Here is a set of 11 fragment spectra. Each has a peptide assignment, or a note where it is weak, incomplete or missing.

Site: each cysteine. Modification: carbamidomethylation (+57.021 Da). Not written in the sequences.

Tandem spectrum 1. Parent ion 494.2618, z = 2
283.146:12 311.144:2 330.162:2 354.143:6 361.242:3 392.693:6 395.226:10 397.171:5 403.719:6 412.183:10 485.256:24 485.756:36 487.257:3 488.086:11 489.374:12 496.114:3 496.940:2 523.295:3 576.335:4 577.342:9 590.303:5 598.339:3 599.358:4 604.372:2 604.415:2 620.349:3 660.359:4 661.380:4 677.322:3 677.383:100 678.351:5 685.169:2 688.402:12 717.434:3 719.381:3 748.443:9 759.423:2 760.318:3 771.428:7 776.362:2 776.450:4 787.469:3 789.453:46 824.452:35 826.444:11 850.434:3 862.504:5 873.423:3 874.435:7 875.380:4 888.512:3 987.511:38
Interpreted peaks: 361.242 (y2 +K[+86.0368]K), 576.335 (y4 +TN), 677.383 (y5 +T), 824.452 (y6 +F), 311.144 (b2 +YF), 412.183 (b3 +T), 660.359 (y5-17), 403.719 (y6-18^2+), 283.146 (a2), 485.256 (parent-18^2+), 485.756 (parent-17^2+), 987.511 (parent)
Match: YFTTNK[+86.0368]K
ID confidence: medium
Not ruled out: YFTTNKK[+86.0368] (very low)
Too few site-determining ions to place the modification firmly.

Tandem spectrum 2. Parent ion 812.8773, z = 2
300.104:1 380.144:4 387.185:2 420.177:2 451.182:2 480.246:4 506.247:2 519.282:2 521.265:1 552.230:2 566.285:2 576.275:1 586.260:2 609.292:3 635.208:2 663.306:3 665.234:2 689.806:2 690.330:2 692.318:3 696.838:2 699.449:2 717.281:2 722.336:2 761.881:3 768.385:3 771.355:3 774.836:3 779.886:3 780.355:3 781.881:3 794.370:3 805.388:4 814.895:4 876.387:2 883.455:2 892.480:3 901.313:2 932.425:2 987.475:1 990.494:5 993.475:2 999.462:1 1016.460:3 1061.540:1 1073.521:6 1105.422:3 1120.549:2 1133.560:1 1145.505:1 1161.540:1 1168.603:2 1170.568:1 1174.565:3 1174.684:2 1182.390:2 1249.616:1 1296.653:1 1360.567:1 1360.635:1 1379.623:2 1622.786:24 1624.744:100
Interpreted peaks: 480.246 (y4), 609.292 (y5 +E), 1073.521 (y8 +SK[+86.0368]Y), 1174.565 (y9 +T), 1360.635 (y11 +DA), 380.144 (b3 +YTD), 451.182 (b4 +A), 552.230 (b5 +T), 1016.460 (b8 +SK[+86.0368]Y), 1145.505 (b9 +E), 722.336 (y12-18^2+), 1624.744 (parent)
Match: YTDATSK[+86.0368]YESVM[+15.9949]K
ID confidence: low

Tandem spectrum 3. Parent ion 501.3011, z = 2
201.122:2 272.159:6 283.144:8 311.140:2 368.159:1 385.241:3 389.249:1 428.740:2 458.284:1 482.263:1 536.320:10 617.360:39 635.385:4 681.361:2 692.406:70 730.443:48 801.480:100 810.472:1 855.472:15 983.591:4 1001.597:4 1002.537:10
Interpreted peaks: 389.249 (y2 +K[+86.0368]R), 617.360 (y4 +DL), 730.443 (y5 +L), 801.480 (y6 +A), 201.122 (b2 +SL), 272.159 (b3 +A), 385.241 (b4 +L), 482.263 (b5-18), 1001.597 (parent)
Match: SLALDLK[+86.0368]R
ID confidence: fairly high

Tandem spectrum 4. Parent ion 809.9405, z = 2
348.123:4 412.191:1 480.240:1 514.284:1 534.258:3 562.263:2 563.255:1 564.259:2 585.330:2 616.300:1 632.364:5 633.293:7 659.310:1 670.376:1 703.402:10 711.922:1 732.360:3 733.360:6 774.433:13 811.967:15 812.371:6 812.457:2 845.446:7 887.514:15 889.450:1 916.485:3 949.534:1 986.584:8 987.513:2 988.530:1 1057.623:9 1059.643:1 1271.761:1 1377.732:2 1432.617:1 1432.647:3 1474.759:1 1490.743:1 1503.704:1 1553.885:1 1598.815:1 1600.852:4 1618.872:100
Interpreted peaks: 632.364 (y6), 703.402 (y7 +A), 774.433 (y8 +A), 887.514 (y9 +L), 986.584 (y10 +V), 1057.623 (y11 +A), 1271.761 (y12 +K[+86.0368]), 348.123 (b3 +M[+15.9949]AE), 562.263 (b4 +K[+86.0368]), 633.293 (b5 +A), 732.360 (b6 +V), 845.446 (b7 +L), 916.485 (b8 +A), 987.513 (b9 +A), 534.258 (a4), 1618.872 (parent), 514.284 (internal-EK[+86.0368]AV)
Match: M[+15.9949]AEK[+86.0368]AVLAAN[+0.9840]GSILK
ID confidence: low

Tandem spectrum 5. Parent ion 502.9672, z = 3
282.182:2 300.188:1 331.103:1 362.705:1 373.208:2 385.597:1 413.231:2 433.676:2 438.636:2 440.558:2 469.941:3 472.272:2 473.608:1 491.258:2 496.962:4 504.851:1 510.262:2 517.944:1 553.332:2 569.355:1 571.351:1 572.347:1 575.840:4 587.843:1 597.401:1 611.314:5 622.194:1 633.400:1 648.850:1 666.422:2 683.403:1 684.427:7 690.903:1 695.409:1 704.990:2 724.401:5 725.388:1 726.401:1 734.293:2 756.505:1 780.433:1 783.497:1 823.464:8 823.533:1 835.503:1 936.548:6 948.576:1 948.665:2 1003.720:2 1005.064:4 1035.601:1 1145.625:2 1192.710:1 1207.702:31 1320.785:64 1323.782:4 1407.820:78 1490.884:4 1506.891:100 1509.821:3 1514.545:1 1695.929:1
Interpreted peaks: 373.208 (y3 +PEK), 510.262 (y4 +H), 611.314 (y5 +T), 724.401 (y6 +L), 362.705 (y6^2+), 823.464 (y7 +V), 936.548 (y8 +L), 575.840 (y9^2+ +K[+86.0368]), 1207.702 (y10 +G), 1320.785 (y11 +L), 1407.820 (y12 +S), 469.941 (y12^3+), 300.188 (b3 +VSL), 571.351 (b5 +GK[+86.0368]), 684.427 (b6 +L), 783.497 (b7 +V), 695.409 (y12-18^2+), 282.182 (b3-18), 553.332 (b5-18), 666.422 (b6-18), 496.962 (parent-18^3+), 1506.891 (parent), 472.272 (internal-SLGK[+86.0368])
Match: VSLGK[+86.0368]LVLTHPEK
ID confidence: fairly high

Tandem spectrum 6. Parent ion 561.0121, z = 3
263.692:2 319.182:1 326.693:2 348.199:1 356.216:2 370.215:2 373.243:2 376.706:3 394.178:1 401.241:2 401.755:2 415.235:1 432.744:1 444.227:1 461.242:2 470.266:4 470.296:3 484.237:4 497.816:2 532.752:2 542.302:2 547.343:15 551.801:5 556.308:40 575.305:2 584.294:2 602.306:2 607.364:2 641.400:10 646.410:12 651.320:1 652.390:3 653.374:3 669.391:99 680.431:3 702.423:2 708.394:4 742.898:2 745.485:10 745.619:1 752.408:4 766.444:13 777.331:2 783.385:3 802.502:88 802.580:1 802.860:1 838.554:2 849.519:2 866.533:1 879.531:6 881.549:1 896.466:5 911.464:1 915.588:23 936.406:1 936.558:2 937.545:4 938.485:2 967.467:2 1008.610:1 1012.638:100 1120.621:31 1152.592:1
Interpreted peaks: 547.343 (y4), 646.410 (y5 +V), 745.485 (y6 +V), 373.243 (y6^2+), 802.502 (y7 +G), 401.755 (y7^2+), 915.588 (y8 +I), 1012.638 (y9 +P), 556.308 (b6), 669.391 (b7 +L), 766.444 (b8 +P), 879.531 (b9 +I), 497.816 (y9-18^2+), 641.400 (a7), 401.241 (internal-VK[+86.0368]S), 470.296 (internal-GVVK[+86.0368]), 680.431 (internal-PIGVVK[+86.0368])
Match: KADGALLPIGVVK[+86.0368]SVK
ID confidence: very low
Not ruled out: KADGALLPIGVVKSVK[+86.0368] (very low)
Too few site-determining ions to place the modification firmly.

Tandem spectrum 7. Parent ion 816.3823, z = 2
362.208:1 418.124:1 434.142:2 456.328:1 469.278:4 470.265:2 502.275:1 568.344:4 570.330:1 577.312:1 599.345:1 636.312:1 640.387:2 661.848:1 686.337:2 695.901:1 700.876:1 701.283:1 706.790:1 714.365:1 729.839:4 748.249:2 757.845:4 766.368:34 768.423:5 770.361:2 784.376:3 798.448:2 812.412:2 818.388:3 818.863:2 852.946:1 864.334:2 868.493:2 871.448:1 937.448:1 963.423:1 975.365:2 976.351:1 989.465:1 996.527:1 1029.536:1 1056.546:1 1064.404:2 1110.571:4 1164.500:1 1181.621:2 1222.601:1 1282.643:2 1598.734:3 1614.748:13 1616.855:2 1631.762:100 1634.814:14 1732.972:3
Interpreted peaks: 469.278 (y3 +K[+86.0368]VH), 568.344 (y4 +V), 768.423 (y6 +EA), 996.527 (y8 +EV), 1110.571 (y9 +N), 1181.621 (y10 +A), 1282.643 (y11 +T), 864.334 (b8), 1064.404 (b10 +EA), 748.249 (b7-17), 975.365 (b9-18), 976.351 (b9-17), 729.839 (b13-18^2+), 784.376 (parent-64^2+)
Match: M[+15.9949]DSTANEVEAVK[+86.0368]VH
ID confidence: low

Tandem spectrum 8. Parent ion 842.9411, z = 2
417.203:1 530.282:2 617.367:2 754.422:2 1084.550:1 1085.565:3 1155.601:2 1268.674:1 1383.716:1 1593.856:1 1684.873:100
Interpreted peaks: 617.367 (y6), 754.422 (y7 +H), 1084.550 (y10 +GCI), 1155.601 (y11 +A), 1268.674 (y12 +L), 1383.716 (y13 +D), 417.203 (b3 +TK[+72.0211]D), 530.282 (b4 +L), 1684.873 (parent)
Match: TK[+72.0211]DLAGCIHGLSNVK
ID confidence: low

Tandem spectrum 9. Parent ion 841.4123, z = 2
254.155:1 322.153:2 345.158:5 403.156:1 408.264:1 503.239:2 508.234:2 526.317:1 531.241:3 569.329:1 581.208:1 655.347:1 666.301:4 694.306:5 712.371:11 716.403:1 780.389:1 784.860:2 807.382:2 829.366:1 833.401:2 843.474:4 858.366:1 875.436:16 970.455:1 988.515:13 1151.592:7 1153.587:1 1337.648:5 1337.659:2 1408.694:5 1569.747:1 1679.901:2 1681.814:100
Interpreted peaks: 526.317 (y3 +K[+86.0368]HR), 655.347 (y4 +E), 712.371 (y5 +G), 875.436 (y6 +Y), 988.515 (y7 +L), 1151.592 (y8 +Y), 1337.659 (y9 +W), 1408.694 (y10 +A), 784.860 (y11^2+ +C), 345.158 (b3 +LCA), 531.241 (b4 +W), 694.306 (b5 +Y), 807.382 (b6 +L), 970.455 (b7 +Y), 503.239 (a4), 666.301 (a5), 1681.814 (parent)
Match: LCAWYLYGEK[+86.0368]HR
ID confidence: fairly high

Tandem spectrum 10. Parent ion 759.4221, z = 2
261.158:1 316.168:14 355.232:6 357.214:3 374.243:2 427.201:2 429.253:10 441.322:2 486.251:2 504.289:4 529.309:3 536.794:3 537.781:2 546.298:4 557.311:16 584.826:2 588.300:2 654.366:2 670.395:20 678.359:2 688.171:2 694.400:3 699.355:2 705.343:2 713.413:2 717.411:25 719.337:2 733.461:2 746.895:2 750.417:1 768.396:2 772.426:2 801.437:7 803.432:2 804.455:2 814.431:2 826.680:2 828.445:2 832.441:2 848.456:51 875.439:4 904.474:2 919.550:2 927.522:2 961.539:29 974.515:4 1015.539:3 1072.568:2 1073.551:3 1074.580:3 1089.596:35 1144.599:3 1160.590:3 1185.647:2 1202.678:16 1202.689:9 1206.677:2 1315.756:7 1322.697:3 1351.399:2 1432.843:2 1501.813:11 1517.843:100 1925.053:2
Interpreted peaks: 261.158 (y2 +NK), 374.243 (y3 +L), 717.411 (y5 +K[+86.0368]E), 848.456 (y6 +M), 961.539 (y7 +I), 1089.596 (y8 +Q), 1202.678 (y9 +L), 1315.756 (y10 +I), 316.168 (b3 +MAI), 429.253 (b4 +L), 557.311 (b5 +Q), 670.395 (b6 +I), 801.437 (b7 +M), 1144.599 (b9 +K[+86.0368]E), 357.214 (y3-17), 486.251 (y4-17), 1072.568 (y8-17), 536.794 (y8-17^2+), 1185.647 (y9-17), 750.417 (parent-18^2+), 1517.843 (parent), 355.232 (internal-ILQ)
Match: MAILQIMK[+86.0368]ELNK
ID confidence: fairly high

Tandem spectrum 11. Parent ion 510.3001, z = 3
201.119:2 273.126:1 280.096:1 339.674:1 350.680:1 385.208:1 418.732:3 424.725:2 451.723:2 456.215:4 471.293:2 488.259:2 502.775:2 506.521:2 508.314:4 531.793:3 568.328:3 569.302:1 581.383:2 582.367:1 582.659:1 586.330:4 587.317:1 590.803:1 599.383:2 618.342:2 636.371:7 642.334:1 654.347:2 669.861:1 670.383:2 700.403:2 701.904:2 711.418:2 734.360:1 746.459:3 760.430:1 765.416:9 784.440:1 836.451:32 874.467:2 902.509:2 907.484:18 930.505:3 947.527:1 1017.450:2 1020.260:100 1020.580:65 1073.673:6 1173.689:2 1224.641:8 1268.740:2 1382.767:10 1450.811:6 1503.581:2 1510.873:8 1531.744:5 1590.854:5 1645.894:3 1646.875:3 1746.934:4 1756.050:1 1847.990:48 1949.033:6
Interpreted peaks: 471.293 (y4), 599.383 (y5 +K), 746.459 (y6 +F), 1073.673 (y8 +IK[+86.0368]), 456.215 (b4), 569.302 (b5 +I), 930.505 (b7 +K[+86.0368]F), 1268.740 (b10 +KPL), 1382.767 (b11 +N), 582.367 (y5-17), 586.330 (y9-17^2+), 765.416 (b6-18), 902.509 (a7)
Match: RPSDIK[+86.0368]FKPLNK
ID confidence: low

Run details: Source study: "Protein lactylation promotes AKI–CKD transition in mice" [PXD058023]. organism=Mus musculus. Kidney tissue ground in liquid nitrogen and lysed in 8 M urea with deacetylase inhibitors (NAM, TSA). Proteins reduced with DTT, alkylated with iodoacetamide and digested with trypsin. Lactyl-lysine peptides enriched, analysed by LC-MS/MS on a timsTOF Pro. The peptides come from proteins digested with trypsin. The mass spectrometer used for acquisition was timsTOF Pro. The software merged each recognised isotope cluster into one peak at charge 1.